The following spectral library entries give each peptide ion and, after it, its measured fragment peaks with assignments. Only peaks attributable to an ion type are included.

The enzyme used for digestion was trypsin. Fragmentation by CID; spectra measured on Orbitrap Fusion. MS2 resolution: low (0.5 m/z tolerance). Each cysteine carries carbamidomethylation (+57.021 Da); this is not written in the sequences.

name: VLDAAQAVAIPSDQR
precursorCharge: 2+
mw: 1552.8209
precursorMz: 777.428
peaks:
  - [602.31, 100, "y5+"]
  - [952.59, 47, "b10+"]
  - [715.42, 22, "y6+"]
  - [603.29, 20, "y5+ iso1"]
  - [839.45, 19, "b9+"]
  - [953.56, 19, "b10+ iso1"]
  - [786.40, 14, "y7+"]
  - [885.50, 8, "y8+"]
  - [716.37, 7, "y6+ iso1"]
  - [669.36, 7, "b7+"]
  - [840.45, 5, "b9+ iso1"]
  - [956.44, 5, "y9+"]
  - [787.39, 5, "y7+ iso1"]
  - [303.22, 4, "y2+"]
  - [1084.52, 4, "y10+"]
  - [886.48, 3, "y8+ iso1"]
  - [935.54, 3, "b10-NH3+"]
  - [598.36, 2, "b6+"]
  - [740.44, 2, "a8+"]
  - [934.56, 2, "b10-H2O+"]
  - [670.33, 2, "b7+ iso1"]
  - [957.52, 1, "y9+ iso1"]
ID confidence: 0.99